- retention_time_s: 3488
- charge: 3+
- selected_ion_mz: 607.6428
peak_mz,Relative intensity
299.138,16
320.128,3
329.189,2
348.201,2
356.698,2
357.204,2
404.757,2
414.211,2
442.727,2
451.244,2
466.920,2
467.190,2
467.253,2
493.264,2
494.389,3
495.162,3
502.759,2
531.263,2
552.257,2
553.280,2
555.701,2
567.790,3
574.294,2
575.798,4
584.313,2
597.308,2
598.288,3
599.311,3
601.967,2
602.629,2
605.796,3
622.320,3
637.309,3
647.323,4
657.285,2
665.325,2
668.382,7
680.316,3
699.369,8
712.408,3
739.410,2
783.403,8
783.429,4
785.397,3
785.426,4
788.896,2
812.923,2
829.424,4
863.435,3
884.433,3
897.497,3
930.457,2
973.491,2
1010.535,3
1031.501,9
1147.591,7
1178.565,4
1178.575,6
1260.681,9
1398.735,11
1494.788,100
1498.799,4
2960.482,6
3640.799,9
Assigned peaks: a2 at 299.138, int(PHL) at 348.201, int(DGFF) at 467.190, y10++ at 574.294, parent-NH3+++ at 601.967, b10++ at 605.796, y11-NH3++ at 622.320, y6 at 668.382, y12++ at 699.369, y7 at 783.403, y14++ at 829.424, y9 at 1010.535, y10 at 1147.591, y11 at 1260.681, y13 at 1494.788
Best candidate: YYPHLHNLDGFFVAK
Confidence: 99%
Mods: none
Molecular formula: C89H121N21O21
Theoretical neutral mass: 1819.9046 Da
Precursor mass error: +1.1 ppm
Explained intensity: 53%
Bond coverage: 9 of 14
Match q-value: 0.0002
Stretches of unproven order: N7-L8, F11-K15

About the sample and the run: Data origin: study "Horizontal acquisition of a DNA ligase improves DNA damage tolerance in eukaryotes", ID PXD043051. The analysed material came from Adineta vaga. The sample: material: whole animal soluble protein extract. Peptides were generated by digestion with trypsin. Note that the instrument was timsTOF Pro.